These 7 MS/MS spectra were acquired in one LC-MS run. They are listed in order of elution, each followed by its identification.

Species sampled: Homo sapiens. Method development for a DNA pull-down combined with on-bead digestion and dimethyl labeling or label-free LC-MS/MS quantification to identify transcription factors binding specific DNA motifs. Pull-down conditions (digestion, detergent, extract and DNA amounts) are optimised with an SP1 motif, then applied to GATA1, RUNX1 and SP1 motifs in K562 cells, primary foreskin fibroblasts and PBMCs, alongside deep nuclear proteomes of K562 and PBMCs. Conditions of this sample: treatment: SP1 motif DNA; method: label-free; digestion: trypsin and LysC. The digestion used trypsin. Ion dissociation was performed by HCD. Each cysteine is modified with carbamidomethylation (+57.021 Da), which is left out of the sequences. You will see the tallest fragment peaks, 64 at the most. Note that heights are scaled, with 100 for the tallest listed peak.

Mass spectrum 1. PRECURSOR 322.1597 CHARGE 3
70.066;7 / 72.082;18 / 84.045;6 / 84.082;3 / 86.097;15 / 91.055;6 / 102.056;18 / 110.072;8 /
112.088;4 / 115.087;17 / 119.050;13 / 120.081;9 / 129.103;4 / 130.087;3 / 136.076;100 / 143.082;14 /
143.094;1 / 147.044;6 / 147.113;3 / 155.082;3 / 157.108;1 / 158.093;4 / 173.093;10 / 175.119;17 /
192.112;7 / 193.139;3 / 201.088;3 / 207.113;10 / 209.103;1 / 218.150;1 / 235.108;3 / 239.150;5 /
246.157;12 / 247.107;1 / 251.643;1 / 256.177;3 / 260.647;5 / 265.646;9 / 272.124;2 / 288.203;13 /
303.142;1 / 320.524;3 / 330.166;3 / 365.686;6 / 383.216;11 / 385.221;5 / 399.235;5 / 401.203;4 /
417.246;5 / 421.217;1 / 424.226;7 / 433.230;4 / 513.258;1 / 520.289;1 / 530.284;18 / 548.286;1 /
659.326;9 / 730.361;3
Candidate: YAAEFHAR (very strong)
Fragment assignments:
70.066;7 n/a / 72.082;18 n/a / 84.045;6 immonium E-18 / 84.082;3 n/a / 86.097;15 n/a / 91.055;6 n/a / 102.056;18 immonium E / 110.072;8 immonium H /
112.088;4 immonium R-17 / 115.087;17 int. AA-28 / 119.050;13 n/a / 120.081;9 immonium F / 129.103;4 n/a / 130.087;3 n/a / 136.076;100 immonium Y / 143.082;14 int. AA /
143.094;1 n/a / 147.044;6 n/a / 147.113;3 n/a / 155.082;3 n/a / 157.108;1 y1-18 / 158.093;4 y1-17 / 173.093;10 int. AE-28 / 175.119;17 y1 /
192.112;7 y3^2+ / 193.139;3 n/a / 201.088;3 int. AE / 207.113;10 a2 / 209.103;1 int. HA / 218.150;1 n/a / 235.108;3 b2 / 239.150;5 n/a /
246.157;12 y2 / 247.107;1 n/a / 251.643;1 n/a / 256.177;3 n/a / 260.647;5 n/a / 265.646;9 y4^2+ / 272.124;2 int. AAE / 288.203;13 n/a /
303.142;1 n/a / 320.524;3 n/a / 330.166;3 y5^2+ / 365.686;6 y6^2+ / 383.216;11 y3 / 385.221;5 n/a / 399.235;5 n/a / 401.203;4 y7^2+ /
417.246;5 n/a / 421.217;1 n/a / 424.226;7 n/a / 433.230;4 n/a / 513.258;1 y4-17 / 520.289;1 n/a / 530.284;18 y4 / 548.286;1 n/a /
659.326;9 y5 / 730.361;3 y6

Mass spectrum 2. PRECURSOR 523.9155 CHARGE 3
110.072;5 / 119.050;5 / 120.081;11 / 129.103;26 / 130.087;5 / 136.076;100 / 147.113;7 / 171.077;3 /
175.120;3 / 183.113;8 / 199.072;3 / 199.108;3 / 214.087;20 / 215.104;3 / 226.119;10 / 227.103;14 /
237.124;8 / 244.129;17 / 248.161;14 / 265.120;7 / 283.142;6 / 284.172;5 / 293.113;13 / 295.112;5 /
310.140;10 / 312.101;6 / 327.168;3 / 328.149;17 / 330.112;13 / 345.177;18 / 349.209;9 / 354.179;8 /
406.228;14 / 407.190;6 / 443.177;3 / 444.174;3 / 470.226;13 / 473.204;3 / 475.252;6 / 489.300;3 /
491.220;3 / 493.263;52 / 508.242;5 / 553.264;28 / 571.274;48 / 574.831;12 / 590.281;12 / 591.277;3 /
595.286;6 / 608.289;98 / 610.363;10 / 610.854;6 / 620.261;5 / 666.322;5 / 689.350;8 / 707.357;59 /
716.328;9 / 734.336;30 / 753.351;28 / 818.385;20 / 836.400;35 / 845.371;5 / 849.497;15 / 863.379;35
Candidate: KDPETYEVDSGTTK (very strong)
Fragment assignments:
110.072;5 n/a / 119.050;5 n/a / 120.081;11 n/a / 129.103;26 y1-18 / 130.087;5 y1-17 / 136.076;100 immonium Y / 147.113;7 y1 / 171.077;3 n/a /
175.120;3 n/a / 183.113;8 n/a / 199.072;3 n/a / 199.108;3 n/a / 214.087;20 n/a / 215.104;3 int. VD / 226.119;10 b2-18 / 227.103;14 b2-17 /
237.124;8 int. TY-28 / 244.129;17 b2 / 248.161;14 y2 / 265.120;7 int. TY / 283.142;6 n/a / 284.172;5 n/a / 293.113;13 int. YE / 295.112;5 n/a /
310.140;10 int. PET-18 / 312.101;6 n/a / 327.168;3 n/a / 328.149;17 int. PET / 330.112;13 n/a / 345.177;18 y7-18^2+ / 349.209;9 y3 / 354.179;8 y7^2+ /
406.228;14 y4 / 407.190;6 n/a / 443.177;3 int. DPET / 444.174;3 n/a / 470.226;13 b4 / 473.204;3 n/a / 475.252;6 y5-18 / 489.300;3 n/a /
491.220;3 n/a / 493.263;52 y5 / 508.242;5 n/a / 553.264;28 b5-18 / 571.274;48 b5 / 574.831;12 n/a / 590.281;12 y6-18 / 591.277;3 n/a /
595.286;6 n/a / 608.289;98 y6 / 610.363;10 n/a / 610.854;6 n/a / 620.261;5 int. PETYE / 666.322;5 n/a / 689.350;8 y7-18 / 707.357;59 y7 /
716.328;9 b6-18 / 734.336;30 b6 / 753.351;28 n/a / 818.385;20 y8-18 / 836.400;35 y8 / 845.371;5 b7-18 / 849.497;15 n/a / 863.379;35 b7

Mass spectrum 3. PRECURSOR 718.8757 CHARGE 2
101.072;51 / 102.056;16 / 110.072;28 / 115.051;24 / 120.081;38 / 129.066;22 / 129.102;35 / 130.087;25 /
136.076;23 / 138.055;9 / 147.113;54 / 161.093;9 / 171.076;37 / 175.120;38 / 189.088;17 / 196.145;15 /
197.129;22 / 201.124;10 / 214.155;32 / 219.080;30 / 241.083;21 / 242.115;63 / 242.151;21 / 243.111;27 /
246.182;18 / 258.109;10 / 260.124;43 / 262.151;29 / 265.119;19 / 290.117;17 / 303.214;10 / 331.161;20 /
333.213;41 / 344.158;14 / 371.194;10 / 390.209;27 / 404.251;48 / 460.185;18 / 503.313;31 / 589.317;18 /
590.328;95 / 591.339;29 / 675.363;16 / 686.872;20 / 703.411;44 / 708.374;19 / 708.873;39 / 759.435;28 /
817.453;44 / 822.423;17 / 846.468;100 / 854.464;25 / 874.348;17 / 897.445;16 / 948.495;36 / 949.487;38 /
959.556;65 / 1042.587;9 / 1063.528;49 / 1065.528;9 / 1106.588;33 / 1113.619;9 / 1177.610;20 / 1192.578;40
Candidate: TSAAM[Oxidation]LSQQVASVK (very strong)
Fragment assignments:
101.072;51 immonium Q / 102.056;16 n/a / 110.072;28 n/a / 115.051;24 n/a / 120.081;38 n/a / 129.066;22 n/a / 129.102;35 y1-18 / 130.087;25 y1-17 /
136.076;23 n/a / 138.055;9 n/a / 147.113;54 y1 / 161.093;9 a2 / 171.076;37 b2-18 / 175.120;38 n/a / 189.088;17 b2 / 196.145;15 n/a /
197.129;22 n/a / 201.124;10 n/a / 214.155;32 n/a / 219.080;30 n/a / 241.083;21 n/a / 242.115;63 b3-18 / 242.151;21 n/a / 243.111;27 n/a /
246.182;18 y2 / 258.109;10 n/a / 260.124;43 b3 / 262.151;29 n/a / 265.119;19 n/a / 290.117;17 int. AAM[Oxidation] / 303.214;10 n/a / 331.161;20 b4 /
333.213;41 y3 / 344.158;14 int. SQQ / 371.194;10 n/a / 390.209;27 n/a / 404.251;48 y4 / 460.185;18 b5-18 / 503.313;31 y5 / 589.317;18 y11^2+ /
590.328;95 n/a / 591.339;29 n/a / 675.363;16 n/a / 686.872;20 prec-64^2+ / 703.411;44 n/a / 708.374;19 n/a / 708.873;39 n/a / 759.435;28 y7 /
817.453;44 n/a / 822.423;17 n/a / 846.468;100 y8 / 854.464;25 n/a / 874.348;17 n/a / 897.445;16 n/a / 948.495;36 n/a / 949.487;38 n/a /
959.556;65 y9 / 1042.587;9 y10-64 / 1063.528;49 n/a / 1065.528;9 n/a / 1106.588;33 y10 / 1113.619;9 y11-64 / 1177.610;20 n/a / 1192.578;40 n/a

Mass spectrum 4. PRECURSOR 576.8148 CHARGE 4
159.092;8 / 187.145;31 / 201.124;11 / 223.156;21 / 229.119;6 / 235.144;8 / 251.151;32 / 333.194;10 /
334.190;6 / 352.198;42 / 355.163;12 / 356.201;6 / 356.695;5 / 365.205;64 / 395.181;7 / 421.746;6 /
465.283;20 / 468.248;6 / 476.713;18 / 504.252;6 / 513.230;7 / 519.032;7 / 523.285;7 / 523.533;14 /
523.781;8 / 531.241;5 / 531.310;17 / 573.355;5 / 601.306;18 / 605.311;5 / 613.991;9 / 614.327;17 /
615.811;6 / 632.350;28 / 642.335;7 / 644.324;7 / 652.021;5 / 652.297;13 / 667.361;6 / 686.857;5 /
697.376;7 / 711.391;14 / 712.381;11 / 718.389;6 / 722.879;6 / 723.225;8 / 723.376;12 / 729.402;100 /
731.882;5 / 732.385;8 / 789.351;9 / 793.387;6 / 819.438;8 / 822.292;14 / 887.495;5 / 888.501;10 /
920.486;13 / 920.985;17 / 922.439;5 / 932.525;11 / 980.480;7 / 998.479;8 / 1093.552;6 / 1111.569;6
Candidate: TIHLPEQLKEDGTLPTNNRK (very strong)
Fragment assignments:
159.092;8 n/a / 187.145;31 a2 / 201.124;11 n/a / 223.156;21 int. IH-28 / 229.119;6 n/a / 235.144;8 n/a / 251.151;32 int. IH / 333.194;10 n/a /
334.190;6 y9^3+ / 352.198;42 b3 / 355.163;12 int. PEQ / 356.201;6 y6-18^2+ / 356.695;5 y6-17^2+ / 365.205;64 y6^2+ / 395.181;7 n/a / 421.746;6 y7^2+ /
465.283;20 b4 / 468.248;6 int. LPEQ / 476.713;18 n/a / 504.252;6 n/a / 513.230;7 n/a / 519.032;7 n/a / 523.285;7 y18^4+ / 523.533;14 y18^4+ isotope /
523.781;8 y18^4+ 2nd isotope / 531.241;5 n/a / 531.310;17 n/a / 573.355;5 n/a / 601.306;18 n/a / 605.311;5 n/a / 613.991;9 y16^3+ / 614.327;17 y16^3+ isotope /
615.811;6 n/a / 632.350;28 y5 / 642.335;7 n/a / 644.324;7 n/a / 652.021;5 n/a / 652.297;13 n/a / 667.361;6 n/a / 686.857;5 y12^2+ /
697.376;7 y18^3+ / 711.391;14 y6-18 / 712.381;11 y6-17 / 718.389;6 n/a / 722.879;6 b13-18^2+ / 723.225;8 n/a / 723.376;12 b13-17^2+ / 729.402;100 y6 /
731.882;5 b13^2+ / 732.385;8 b13^2+ isotope / 789.351;9 n/a / 793.387;6 n/a / 819.438;8 b7 / 822.292;14 n/a / 887.495;5 n/a / 888.501;10 n/a /
920.486;13 y16^2+ / 920.985;17 y16^2+ isotope / 922.439;5 n/a / 932.525;11 b8 / 980.480;7 n/a / 998.479;8 n/a / 1093.552;6 n/a / 1111.569;6 n/a

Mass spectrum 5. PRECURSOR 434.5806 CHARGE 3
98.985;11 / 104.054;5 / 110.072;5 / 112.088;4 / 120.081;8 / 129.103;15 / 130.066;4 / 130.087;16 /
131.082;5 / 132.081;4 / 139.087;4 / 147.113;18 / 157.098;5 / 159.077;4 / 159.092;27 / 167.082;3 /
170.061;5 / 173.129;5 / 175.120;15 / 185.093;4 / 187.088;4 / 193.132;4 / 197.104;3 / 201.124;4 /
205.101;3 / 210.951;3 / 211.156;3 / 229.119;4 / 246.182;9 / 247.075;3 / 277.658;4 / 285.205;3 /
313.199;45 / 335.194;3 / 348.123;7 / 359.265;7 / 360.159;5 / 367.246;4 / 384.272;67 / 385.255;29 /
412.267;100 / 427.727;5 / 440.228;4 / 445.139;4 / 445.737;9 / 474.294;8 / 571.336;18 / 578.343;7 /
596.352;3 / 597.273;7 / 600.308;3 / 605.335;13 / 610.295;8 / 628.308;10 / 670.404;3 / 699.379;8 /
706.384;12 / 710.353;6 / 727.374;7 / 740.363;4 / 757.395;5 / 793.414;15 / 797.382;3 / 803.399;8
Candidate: RVGVPSTMDLVK (very strong)
Fragment assignments:
98.985;11 n/a / 104.054;5 immonium M / 110.072;5 n/a / 112.088;4 immonium R-17 / 120.081;8 n/a / 129.103;15 y1-18 / 130.066;4 n/a / 130.087;16 y1-17 /
131.082;5 n/a / 132.081;4 n/a / 139.087;4 n/a / 147.113;18 y1 / 157.098;5 int. VG / 159.077;4 n/a / 159.092;27 n/a / 167.082;3 int. PS-18 /
170.061;5 n/a / 173.129;5 n/a / 175.120;15 n/a / 185.093;4 int. PS / 187.088;4 n/a / 193.132;4 n/a / 197.104;3 n/a / 201.124;4 int. DL-28 /
205.101;3 n/a / 210.951;3 n/a / 211.156;3 n/a / 229.119;4 int. DL / 246.182;9 y2 / 247.075;3 int. MD / 277.658;4 n/a / 285.205;3 a3 /
313.199;45 b3 / 335.194;3 n/a / 348.123;7 int. TMD / 359.265;7 y3 / 360.159;5 int. MDL / 367.246;4 n/a / 384.272;67 a4 / 385.255;29 n/a /
412.267;100 b4 / 427.727;5 n/a / 440.228;4 n/a / 445.139;4 n/a / 445.737;9 y8^2+ / 474.294;8 y4 / 571.336;18 n/a / 578.343;7 b6-18 /
596.352;3 b6 / 597.273;7 n/a / 600.308;3 n/a / 605.335;13 y5 / 610.295;8 n/a / 628.308;10 n/a / 670.404;3 n/a / 699.379;8 n/a /
706.384;12 y6 / 710.353;6 n/a / 727.374;7 n/a / 740.363;4 n/a / 757.395;5 n/a / 793.414;15 y7 / 797.382;3 n/a / 803.399;8 n/a

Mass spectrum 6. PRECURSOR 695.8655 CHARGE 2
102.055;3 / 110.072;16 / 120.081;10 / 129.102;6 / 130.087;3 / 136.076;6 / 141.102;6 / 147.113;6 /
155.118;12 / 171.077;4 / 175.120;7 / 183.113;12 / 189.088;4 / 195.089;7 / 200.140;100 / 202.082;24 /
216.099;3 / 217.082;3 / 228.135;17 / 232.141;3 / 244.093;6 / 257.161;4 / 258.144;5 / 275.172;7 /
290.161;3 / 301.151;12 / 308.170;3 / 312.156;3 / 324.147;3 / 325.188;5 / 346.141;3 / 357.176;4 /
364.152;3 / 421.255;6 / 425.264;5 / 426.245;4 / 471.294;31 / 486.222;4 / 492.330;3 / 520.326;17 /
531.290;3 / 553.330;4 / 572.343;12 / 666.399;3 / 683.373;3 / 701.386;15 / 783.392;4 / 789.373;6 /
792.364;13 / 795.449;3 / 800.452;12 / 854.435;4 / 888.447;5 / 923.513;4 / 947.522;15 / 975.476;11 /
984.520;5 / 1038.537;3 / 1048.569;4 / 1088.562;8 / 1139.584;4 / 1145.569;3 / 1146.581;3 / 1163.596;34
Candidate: NIN[Deamidated]TFVETPVQK (very strong)
Fragment assignments:
102.055;3 immonium E / 110.072;16 n/a / 120.081;10 immonium F / 129.102;6 y1-18 / 130.087;3 y1-17 / 136.076;6 n/a / 141.102;6 n/a / 147.113;6 y1 /
155.118;12 n/a / 171.077;4 n/a / 175.120;7 n/a / 183.113;12 n/a / 189.088;4 int. N[Deamidated]T-28 / 195.089;7 n/a / 200.140;100 a2 / 202.082;24 n/a /
216.099;3 n/a / 217.082;3 int. N[Deamidated]T / 228.135;17 b2 / 232.141;3 n/a / 244.093;6 n/a / 257.161;4 y2-18 / 258.144;5 y2-17 / 275.172;7 y2 /
290.161;3 n/a / 301.151;12 n/a / 308.170;3 n/a / 312.156;3 n/a / 324.147;3 n/a / 325.188;5 int. PVQ / 346.141;3 int. N[Deamidated]TF-18 / 357.176;4 n/a /
364.152;3 int. N[Deamidated]TF / 421.255;6 n/a / 425.264;5 n/a / 426.245;4 n/a / 471.294;31 y4 / 486.222;4 n/a / 492.330;3 n/a / 520.326;17 n/a /
531.290;3 n/a / 553.330;4 n/a / 572.343;12 y5 / 666.399;3 n/a / 683.373;3 y6-18 / 701.386;15 y6 / 783.392;4 n/a / 789.373;6 n/a /
792.364;13 n/a / 795.449;3 n/a / 800.452;12 y7 / 854.435;4 n/a / 888.447;5 n/a / 923.513;4 n/a / 947.522;15 y8 / 975.476;11 n/a /
984.520;5 n/a / 1038.537;3 n/a / 1048.569;4 y9 / 1088.562;8 n/a / 1139.584;4 n/a / 1145.569;3 n/a / 1146.581;3 n/a / 1163.596;34 y10

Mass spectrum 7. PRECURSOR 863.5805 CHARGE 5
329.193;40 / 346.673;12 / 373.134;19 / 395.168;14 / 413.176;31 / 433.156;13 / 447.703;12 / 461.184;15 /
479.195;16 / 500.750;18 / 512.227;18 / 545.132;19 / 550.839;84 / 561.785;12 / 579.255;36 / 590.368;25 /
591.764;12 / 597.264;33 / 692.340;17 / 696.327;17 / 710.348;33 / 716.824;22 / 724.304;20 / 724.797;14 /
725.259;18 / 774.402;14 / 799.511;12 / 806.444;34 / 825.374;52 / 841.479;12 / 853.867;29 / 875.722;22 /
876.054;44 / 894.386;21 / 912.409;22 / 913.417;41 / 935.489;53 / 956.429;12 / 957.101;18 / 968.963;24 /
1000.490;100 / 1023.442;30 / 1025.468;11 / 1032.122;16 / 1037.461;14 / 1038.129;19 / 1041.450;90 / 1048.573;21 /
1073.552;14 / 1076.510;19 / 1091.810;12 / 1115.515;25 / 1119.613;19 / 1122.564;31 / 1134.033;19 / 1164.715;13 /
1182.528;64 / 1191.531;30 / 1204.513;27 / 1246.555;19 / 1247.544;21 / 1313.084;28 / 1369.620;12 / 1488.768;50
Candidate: HSTSPSLDSEYNEELNEDDSQSDEKDQDAIETDAMIKK (very strong)
Fragment assignments:
329.193;40 n/a / 346.673;12 b7-18^2+ / 373.134;19 int. NEE / 395.168;14 b4-18 / 413.176;31 b4 / 433.156;13 n/a / 447.703;12 b9-18^2+ / 461.184;15 n/a /
479.195;16 n/a / 500.750;18 n/a / 512.227;18 b10-18^2+ / 545.132;19 n/a / 550.839;84 n/a / 561.785;12 n/a / 579.255;36 b6-18 / 590.368;25 y5 /
591.764;12 n/a / 597.264;33 b6 / 692.340;17 b7-18 / 696.327;17 n/a / 710.348;33 b7 / 716.824;22 n/a / 724.304;20 b13^2+ / 724.797;14 n/a /
725.259;18 n/a / 774.402;14 n/a / 799.511;12 n/a / 806.444;34 y7 / 825.374;52 b8 / 841.479;12 n/a / 853.867;29 n/a / 875.722;22 y23^3+ /
876.054;44 y23^3+ isotope / 894.386;21 n/a / 912.409;22 b9 / 913.417;41 y24^3+ / 935.489;53 y8 / 956.429;12 y25^3+ / 957.101;18 n/a / 968.963;24 y17^2+ /
1000.490;100 n/a / 1023.442;30 b10-18 / 1025.468;11 n/a / 1032.122;16 n/a / 1037.461;14 y27^3+ / 1038.129;19 n/a / 1041.450;90 b10 / 1048.573;21 y9 /
1073.552;14 n/a / 1076.510;19 y19^2+ / 1091.810;12 y28^3+ / 1115.515;25 n/a / 1119.613;19 y10 / 1122.564;31 n/a / 1134.033;19 y20^2+ / 1164.715;13 n/a /
1182.528;64 y21-18^2+ / 1191.531;30 y21^2+ / 1204.513;27 b11 / 1246.555;19 n/a / 1247.544;21 y22-17^2+ / 1313.084;28 y23^2+ / 1369.620;12 y24^2+ / 1488.768;50 n/a